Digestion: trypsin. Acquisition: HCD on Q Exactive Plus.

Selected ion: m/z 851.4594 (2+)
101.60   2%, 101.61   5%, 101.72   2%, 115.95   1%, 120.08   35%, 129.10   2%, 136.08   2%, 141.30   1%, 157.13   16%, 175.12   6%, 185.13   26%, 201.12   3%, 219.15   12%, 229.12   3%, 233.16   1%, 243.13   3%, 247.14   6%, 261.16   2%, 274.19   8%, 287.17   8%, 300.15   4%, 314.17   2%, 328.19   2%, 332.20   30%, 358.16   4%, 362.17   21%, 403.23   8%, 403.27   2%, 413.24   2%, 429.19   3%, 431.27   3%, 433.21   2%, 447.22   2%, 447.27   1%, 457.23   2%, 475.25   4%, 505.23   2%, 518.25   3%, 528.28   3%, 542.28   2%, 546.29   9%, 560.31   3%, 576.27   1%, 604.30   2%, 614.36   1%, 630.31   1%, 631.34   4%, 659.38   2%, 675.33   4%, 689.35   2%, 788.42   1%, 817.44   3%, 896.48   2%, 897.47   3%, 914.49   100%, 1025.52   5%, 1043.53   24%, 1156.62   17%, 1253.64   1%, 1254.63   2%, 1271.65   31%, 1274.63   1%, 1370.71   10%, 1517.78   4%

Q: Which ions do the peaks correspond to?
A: 914.49 is y8 | 120.08 is imm F | 1271.65 is y11 | 332.20 is b3 | 185.13 is b2 | 1043.53 is y9 | 362.17 is FVD internal | 1156.62 is y10 | 157.13 is a2 | 219.15 is FV-CO internal | 1370.71 is y12 | 546.29 is b5 | 403.23 is y3 | 274.19 is y2 | 175.12 is y1 | 247.14 is FV internal | 1025.52 is y9-H2O | 358.16 is DLE internal | 631.34 is y5 | 475.25 is IFVD internal | 1517.78 is y13 | 229.12 is DL internal | 431.27 is b4 | 817.44 is y7 | 201.12 is DL-CO internal | 528.28 is b5-H2O | 243.13 is LE internal | 897.47 is y8-NH3 | 328.19 is VDL internal | 659.38 is b6 | 896.48 is y8-H2O | 457.23 is VDLE internal | 261.16 is IF internal | 403.27 is a4 | 788.42 is b7 | 233.16 is IF-CO internal | 1253.64 is y11-H2O

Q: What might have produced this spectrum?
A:
  AIFVDLEPSVIDEVR (near certain)

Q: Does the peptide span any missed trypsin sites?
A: Missed sites: 0.

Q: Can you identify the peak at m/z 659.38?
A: The annotation at m/z 659.38 is b6, which stands for the first 6 residues (AIFVDL), charge 1+.

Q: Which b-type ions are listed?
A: b2, b3, b4, b5, b6 and b7.

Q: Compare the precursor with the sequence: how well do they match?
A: That is an error of +3.4 ppm, since the calculated m/z is 851.4565.